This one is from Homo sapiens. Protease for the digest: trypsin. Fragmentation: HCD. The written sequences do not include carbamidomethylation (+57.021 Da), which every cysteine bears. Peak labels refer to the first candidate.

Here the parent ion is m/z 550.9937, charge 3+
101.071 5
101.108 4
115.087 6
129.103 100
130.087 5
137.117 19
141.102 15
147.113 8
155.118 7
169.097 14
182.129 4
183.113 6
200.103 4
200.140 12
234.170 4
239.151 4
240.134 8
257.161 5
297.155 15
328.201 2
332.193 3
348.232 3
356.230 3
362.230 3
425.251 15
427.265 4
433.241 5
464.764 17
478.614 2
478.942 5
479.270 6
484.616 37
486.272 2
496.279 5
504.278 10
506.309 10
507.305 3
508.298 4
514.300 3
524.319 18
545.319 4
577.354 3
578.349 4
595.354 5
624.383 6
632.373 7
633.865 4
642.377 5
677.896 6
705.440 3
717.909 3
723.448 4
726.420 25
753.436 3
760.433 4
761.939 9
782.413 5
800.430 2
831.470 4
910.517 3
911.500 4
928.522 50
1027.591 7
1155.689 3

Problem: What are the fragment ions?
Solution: 101.071 Imm-Q | 101.108 a1 | 129.103 y1-H2O | 130.087 y1-NH3 | 141.102 int AP-CO | 147.113 y1 | 169.097 int AP | 182.129 b2-H2O | 183.113 b2-NH3 | 200.103 int AQ | 200.140 b2 | 240.134 b5-NH3²⁺ | 257.161 y2-H2O | 297.155 int PAQ | 328.201 int AQK | 332.193 y3 | 356.230 int QKV | 362.230 b7²⁺ | 425.251 int PAQK | 427.265 int AQKV | 433.241 y4 | 464.764 y9²⁺ | 484.616 y14³⁺ | 486.272 y5-H2O | 504.278 y5 | 508.298 y15³⁺ | 514.300 y10²⁺ | 524.319 int PAQKV | 545.319 precursor-NH3³⁺ | 578.349 y11²⁺ | 624.383 b6 | 632.373 y6 | 633.865 y12-NH3²⁺ | 642.377 y12²⁺ | 677.896 y13²⁺ | 705.440 b7-H2O | 717.909 y14-NH3²⁺ | 723.448 b7 | 726.420 y14²⁺ | 760.433 y7 | 761.939 y15²⁺ | 831.470 y8 | 910.517 y9-H2O | 911.500 y9-NH3 | 928.522 y9 | 1027.591 y10 | 1155.689 y11

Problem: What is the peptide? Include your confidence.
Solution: {"KAPAQKVPAQKATGQK": "99%"}